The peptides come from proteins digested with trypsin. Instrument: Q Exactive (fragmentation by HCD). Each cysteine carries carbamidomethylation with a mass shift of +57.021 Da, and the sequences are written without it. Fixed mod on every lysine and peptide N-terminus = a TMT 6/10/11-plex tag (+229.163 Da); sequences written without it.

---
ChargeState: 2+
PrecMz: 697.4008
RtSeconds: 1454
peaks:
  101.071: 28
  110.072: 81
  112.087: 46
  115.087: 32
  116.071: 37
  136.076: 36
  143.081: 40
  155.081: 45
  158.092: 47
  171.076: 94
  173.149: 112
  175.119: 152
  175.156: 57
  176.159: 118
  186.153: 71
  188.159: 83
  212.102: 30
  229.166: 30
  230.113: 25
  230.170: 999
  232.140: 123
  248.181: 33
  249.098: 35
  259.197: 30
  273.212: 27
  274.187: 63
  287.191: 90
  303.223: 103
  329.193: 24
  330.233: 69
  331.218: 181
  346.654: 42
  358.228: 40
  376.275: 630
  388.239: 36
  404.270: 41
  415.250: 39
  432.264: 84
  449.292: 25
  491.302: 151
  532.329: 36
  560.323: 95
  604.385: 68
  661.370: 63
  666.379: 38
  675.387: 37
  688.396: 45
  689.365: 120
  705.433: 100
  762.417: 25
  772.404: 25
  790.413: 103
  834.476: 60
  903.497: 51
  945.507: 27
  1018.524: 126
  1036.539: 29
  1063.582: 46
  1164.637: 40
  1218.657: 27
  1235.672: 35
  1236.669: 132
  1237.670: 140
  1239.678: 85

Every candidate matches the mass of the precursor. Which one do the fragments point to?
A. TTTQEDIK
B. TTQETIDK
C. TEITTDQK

TTQETIDK, option B.

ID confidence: 99%
Labelled peaks: 101.07 (imm. Q) | 230.17 (whole tag) | 303.22 (a1) | 331.22 (b1) | 376.28 (y1) | 404.27 (a2) | 432.26 (b2) | 491.30 (y2) | 532.33 (a3) | 560.32 (b3) | 604.39 (y3) | 661.37 (a4) | 688.40 (precursor-H2O++) | 689.37 (b4) | 705.43 (y4) | 762.42 (a5) | 772.40 (b5-H2O) | 790.41 (b5) | 834.48 (y5) | 903.50 (b6) | 945.51 (y6-NH3) | 1018.52 (b7) | 1063.58 (y7)